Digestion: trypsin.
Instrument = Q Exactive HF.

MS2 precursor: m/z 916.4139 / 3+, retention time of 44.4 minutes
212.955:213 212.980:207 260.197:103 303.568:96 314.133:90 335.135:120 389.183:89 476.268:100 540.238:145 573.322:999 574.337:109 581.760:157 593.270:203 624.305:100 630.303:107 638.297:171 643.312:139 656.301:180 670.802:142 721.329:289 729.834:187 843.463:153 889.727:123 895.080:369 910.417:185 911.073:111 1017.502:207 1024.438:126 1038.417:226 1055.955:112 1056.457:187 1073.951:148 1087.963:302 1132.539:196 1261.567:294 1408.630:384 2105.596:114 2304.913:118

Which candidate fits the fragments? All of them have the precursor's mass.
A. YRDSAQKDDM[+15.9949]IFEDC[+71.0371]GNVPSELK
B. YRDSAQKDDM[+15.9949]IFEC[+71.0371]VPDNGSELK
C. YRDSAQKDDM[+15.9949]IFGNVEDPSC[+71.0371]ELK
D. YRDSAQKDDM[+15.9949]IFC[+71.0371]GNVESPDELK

A, sequence YRDSAQKDDM[+15.9949]IFEDC[+71.0371]GNVPSELK.

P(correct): 0.99
Ions assigned: y5 573.322, y12 1408.630, precursor-64(3+) 895.080, b18(2+) 1087.963, y11 1261.567, b6 721.329, b17(2+) 1038.417, y9 1017.502, b5 593.270, y10 1132.539, precursor-18(3+) 910.417, y8 843.463, b9(2+) 540.238, y2 260.197, y4 476.268, internal PSE 314.133